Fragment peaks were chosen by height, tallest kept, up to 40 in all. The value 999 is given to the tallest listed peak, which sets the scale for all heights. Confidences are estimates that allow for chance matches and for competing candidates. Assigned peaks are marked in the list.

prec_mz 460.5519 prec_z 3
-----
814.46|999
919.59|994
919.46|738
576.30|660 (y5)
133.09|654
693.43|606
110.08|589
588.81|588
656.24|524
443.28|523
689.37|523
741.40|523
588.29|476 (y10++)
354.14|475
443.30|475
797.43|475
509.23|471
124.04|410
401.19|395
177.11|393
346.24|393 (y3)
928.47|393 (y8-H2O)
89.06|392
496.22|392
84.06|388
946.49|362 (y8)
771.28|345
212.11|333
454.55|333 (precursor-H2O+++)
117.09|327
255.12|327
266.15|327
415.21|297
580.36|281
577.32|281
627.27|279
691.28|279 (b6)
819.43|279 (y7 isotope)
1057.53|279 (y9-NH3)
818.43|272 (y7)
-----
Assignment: GM(+15.99)TQQELDDAKK
P(correct): 98%
PTMs: oxidation on M2
Theoretical neutral mass: 1378.6398 Da
Mass error: -4.3 ppm
Backbone bonds with an ion: 6 of 11
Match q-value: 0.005
Source protein: Non-peptidase homolog YmxG (ymxG, O25371)
Location: 348-359
Species: Helicobacter pylori
Precursor neutral mass: 1378.634 Da

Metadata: The sample: organism: Helicobacter pylori. Cleavage enzyme: trypsin.